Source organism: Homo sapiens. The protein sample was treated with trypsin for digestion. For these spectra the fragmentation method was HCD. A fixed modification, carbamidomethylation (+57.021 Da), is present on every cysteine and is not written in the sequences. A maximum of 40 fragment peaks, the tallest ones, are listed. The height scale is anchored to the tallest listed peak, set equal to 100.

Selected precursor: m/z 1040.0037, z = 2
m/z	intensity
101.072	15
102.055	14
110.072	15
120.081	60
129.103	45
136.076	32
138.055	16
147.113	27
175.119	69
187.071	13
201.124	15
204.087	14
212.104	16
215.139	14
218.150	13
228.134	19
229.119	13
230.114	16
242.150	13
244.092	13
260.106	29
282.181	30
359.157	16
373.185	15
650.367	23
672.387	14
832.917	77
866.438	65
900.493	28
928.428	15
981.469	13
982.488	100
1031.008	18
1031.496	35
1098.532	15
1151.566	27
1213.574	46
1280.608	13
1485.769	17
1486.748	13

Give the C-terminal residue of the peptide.
R (arginine).

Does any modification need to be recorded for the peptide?
None.

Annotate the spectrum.
y1	175.119
y5	650.367
y7	866.438
y8	981.469
y10	1151.566
y11	1280.608
y14 2+	832.917
y17 2+	982.488
b2	187.071
b8	928.428
b10	1098.532
b11	1213.574
parent-H2O 2+	1031.008
parent-NH3 2+	1031.496
internal-ID-CO	201.124
internal-ID	229.119
internal-QL	242.150
imm. Q	101.072
imm. E	102.055
imm. Y	136.076

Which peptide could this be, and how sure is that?
* DAIDREVEAVDSEYQLAR: 0.99

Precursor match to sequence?
The calculated m/z comes out at 1040.0031, for an error of +0.6 ppm.